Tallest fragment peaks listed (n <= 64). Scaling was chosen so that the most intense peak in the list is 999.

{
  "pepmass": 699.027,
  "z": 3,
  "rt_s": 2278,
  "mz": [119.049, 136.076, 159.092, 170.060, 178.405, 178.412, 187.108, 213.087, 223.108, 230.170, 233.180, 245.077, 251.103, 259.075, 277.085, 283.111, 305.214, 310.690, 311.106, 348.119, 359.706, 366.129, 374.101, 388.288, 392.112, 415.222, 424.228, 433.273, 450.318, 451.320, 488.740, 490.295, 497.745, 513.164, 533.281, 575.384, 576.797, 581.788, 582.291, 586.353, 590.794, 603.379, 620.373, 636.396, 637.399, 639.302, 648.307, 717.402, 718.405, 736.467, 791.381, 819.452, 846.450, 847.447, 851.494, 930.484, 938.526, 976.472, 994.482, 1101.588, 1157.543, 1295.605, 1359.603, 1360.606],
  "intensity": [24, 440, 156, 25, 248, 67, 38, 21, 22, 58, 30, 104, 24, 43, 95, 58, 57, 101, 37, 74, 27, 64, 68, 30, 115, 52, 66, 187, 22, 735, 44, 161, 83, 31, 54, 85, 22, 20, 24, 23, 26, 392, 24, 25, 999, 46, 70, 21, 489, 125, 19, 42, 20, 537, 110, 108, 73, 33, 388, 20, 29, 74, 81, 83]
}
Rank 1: [TMTpro]-QGLDEM[Oxidation]YSDVWK[TMTpro] (prob. 99%)
Theoretical neutral mass: 2094.0589 Da
Matched intensity: 84%
Bond coverage: 11 of 11
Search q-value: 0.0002
Residues the ladder does not order: none
Explained peaks:
m/z 637.399: y2
m/z 451.320: y1
m/z 847.447: b5
m/z 718.405: b4
m/z 136.076: imm Y
m/z 603.379: b3
m/z 994.482: b6
m/z 433.273: b1
m/z 490.295: b2
m/z 159.092: imm W
m/z 736.467: y3
m/z 392.112: DEM[Oxidation] internal
m/z 851.494: y4
m/z 930.484: b6-CH4SO
m/z 245.077: DE internal
m/z 310.690: y2-NH3^2
m/z 277.085: EM[Oxidation] internal
m/z 575.384: a3
m/z 1360.606: b9 iso1
m/z 1359.603: b9
m/z 1295.605: b9-CH4SO
m/z 348.119: YSD-H2O internal
m/z 938.526: y5
m/z 374.101: DEM[Oxidation]-H2O internal
m/z 366.129: YSD internal
m/z 283.111: M[Oxidation]Y-CO internal
m/z 305.214: whole tag
m/z 259.075: EM[Oxidation]-H2O internal
m/z 819.452: a5
m/z 311.106: M[Oxidation]Y internal
m/z 976.472: b6-H2O
m/z 513.164: M[Oxidation]YSD internal
m/z 1157.543: b7
m/z 620.373: y2-NH3
m/z 251.103: YS internal
m/z 586.353: b3-NH3
m/z 223.108: YS-CO internal
m/z 1101.588: y6

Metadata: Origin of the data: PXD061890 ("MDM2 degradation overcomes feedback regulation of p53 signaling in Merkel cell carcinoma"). The sample was taken from Homo sapiens. The protease used was trypsin. Recorded with HCD fragmentation (instrument: Orbitrap Fusion Lumos).